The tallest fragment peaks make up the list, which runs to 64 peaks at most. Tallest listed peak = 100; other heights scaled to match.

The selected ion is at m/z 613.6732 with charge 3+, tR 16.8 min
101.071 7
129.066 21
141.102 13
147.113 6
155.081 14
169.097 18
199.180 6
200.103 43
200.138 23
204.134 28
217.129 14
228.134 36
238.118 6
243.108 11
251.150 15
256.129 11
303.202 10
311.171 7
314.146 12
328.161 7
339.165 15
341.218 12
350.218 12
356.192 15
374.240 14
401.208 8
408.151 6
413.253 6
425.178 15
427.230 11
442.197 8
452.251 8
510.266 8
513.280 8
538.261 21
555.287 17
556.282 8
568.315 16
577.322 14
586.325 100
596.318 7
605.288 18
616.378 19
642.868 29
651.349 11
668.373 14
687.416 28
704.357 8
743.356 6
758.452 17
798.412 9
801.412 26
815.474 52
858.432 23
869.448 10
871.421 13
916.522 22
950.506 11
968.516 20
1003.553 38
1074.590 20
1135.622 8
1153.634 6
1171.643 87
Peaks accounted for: 147.11 -> y1; 204.13 -> y2; 303.20 -> y3; 374.24 -> y4; 616.38 -> y5; 687.42 -> y6; 758.45 -> y7; 815.47 -> y8; 916.52 -> y9; 1003.55 -> y10; 1074.59 -> y11; 1171.64 -> y12; 586.33 -> y12++; 642.87 -> y13++; 129.07 -> b2; 200.10 -> b3; 328.16 -> b4; 555.29 -> b6; 668.37 -> b7; 1153.63 -> y12-H2O; 577.32 -> y12-H2O++; 425.18 -> b5-NH3; 538.26 -> b6-NH3; 651.35 -> b7-NH3; 101.07 -> a2; 141.10 -> int PA-CO; 169.10 -> int PA; 200.14 -> int NI-CO; 228.13 -> int NI; 238.12 -> int PAS-H2O; 243.11 -> int QN; 256.13 -> int PAS; 314.15 -> int AQN; 341.22 -> int NII; 356.19 -> int QNI; 413.25 -> int K[+114.0429]AV; 427.23 -> int AQNI
Sequence: GAAQNIIPASTGAAK[+114.0429]AVGK
Certainty: confident, 99%
Chemical formula: C78H135N25O26 | Mass error: -1.8 ppm | Matched intensity: 73% | Bond coverage: 16 of 18 | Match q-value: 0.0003 | Order not fixed by the main ion series: G1-A2, N5-I6

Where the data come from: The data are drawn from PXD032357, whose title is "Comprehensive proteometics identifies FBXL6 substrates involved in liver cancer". Organism: Mus musculus. Sample details: material: liver tissue; health: tumour-adjacent tissue. Proteolysis was carried out with trypsin. Fragmentation: HCD; instrument: Orbitrap Fusion.